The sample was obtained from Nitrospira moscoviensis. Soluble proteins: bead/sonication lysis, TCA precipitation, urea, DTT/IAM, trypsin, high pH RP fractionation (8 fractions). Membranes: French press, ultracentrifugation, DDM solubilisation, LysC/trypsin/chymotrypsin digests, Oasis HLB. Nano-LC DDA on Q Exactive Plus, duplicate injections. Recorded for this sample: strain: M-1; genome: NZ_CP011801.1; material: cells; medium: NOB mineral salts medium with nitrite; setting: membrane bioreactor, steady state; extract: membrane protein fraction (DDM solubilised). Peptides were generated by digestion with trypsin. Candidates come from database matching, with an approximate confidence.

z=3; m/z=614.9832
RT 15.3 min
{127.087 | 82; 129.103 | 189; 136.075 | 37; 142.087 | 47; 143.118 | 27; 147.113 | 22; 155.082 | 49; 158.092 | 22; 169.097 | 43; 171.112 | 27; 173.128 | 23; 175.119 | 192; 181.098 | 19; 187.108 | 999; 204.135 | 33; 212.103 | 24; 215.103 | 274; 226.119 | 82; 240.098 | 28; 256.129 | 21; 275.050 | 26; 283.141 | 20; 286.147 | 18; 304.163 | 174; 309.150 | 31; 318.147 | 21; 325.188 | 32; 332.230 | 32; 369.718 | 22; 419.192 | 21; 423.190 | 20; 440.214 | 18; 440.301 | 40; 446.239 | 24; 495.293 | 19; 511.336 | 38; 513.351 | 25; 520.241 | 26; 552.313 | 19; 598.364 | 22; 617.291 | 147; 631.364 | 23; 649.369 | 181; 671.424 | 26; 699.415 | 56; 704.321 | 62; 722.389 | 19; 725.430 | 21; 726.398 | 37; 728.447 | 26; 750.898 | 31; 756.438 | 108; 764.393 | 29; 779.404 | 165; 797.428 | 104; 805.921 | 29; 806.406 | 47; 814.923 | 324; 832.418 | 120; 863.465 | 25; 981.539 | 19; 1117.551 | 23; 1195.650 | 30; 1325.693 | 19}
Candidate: DVAGGGLRGLDKSPSEER - very strong, 99%
Modified residues: none | Elemental formula: C75H127N25O29 | Calculated mass: 1841.9232 Da | Precursor mass error: +2.5 ppm | Backbone bonds with an ion: 11 of 17 | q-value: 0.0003 | Protein: Peptidoglycan-associated protein (pal, A0A0K2GHI3) | Position in protein: 83-100 | Precursor neutral mass: 1841.928 Da
Peaks accounted for: int(VA-CO) (143.118); y1-NH3 (158.092); int(VA) (171.112); y1 (175.119); a2 (187.108); b2 (215.103); y2 (304.163); y5²⁺ (309.150); y4 (520.241); y5 (617.291); y6 (704.321); y13²⁺ (722.389); b8 (726.398); y14²⁺ (750.898); y15²⁺ (779.404); y16-H2O²⁺ (805.921); y16-NH3²⁺ (806.406); y16²⁺ (814.923); y7 (832.418); y10 (1117.551)
Likely co-fragmented peptide: RGLIASTGPQVDPGYKGK (3+, m/z 615.34): y1 (147.113); y2 (204.135); y3 (332.230); b4 (440.301); y4 (495.293); b5 (511.336); y5 (552.313); b6 (598.364); y6 (649.369); b7 (699.415); b8 (756.438); y7 (764.393); y8 (863.465); b12 (1195.650)